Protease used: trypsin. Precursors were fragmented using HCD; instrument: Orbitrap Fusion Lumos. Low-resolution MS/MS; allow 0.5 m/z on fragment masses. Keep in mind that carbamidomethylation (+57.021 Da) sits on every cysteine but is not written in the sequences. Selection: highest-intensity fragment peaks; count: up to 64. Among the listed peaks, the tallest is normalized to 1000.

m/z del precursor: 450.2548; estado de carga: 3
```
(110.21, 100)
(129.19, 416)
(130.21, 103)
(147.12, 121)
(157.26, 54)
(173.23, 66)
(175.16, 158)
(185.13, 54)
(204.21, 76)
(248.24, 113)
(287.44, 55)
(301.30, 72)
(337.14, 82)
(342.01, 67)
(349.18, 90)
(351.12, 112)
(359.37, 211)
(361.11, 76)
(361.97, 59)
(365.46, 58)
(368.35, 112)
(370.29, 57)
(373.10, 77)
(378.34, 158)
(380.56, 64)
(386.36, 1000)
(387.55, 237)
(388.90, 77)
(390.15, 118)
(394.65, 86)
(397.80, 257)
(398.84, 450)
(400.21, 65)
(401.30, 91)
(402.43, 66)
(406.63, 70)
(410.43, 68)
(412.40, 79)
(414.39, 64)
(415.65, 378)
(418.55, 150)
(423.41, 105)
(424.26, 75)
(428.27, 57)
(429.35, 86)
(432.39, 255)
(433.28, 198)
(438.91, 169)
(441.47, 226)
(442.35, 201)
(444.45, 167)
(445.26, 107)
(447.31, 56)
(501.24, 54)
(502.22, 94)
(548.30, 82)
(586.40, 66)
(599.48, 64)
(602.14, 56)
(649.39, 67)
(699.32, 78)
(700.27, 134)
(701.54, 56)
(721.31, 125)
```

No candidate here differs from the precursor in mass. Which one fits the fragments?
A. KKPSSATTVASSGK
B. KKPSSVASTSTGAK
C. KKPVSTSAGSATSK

Answer: A, KKPSSATTVASSGK.

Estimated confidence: very strong, 99%
Annotation: 129.19 y1-H2O or b2 2+, 147.12 y1, 204.21 y2, 351.12 b7 2+, 378.34 y4, 401.30 b8 2+, 423.41 b4-H2O, 441.47 b4, 444.45 precursor-H2O 3+, 548.30 y6, 599.48 b6, 649.39 y7, 700.27 b7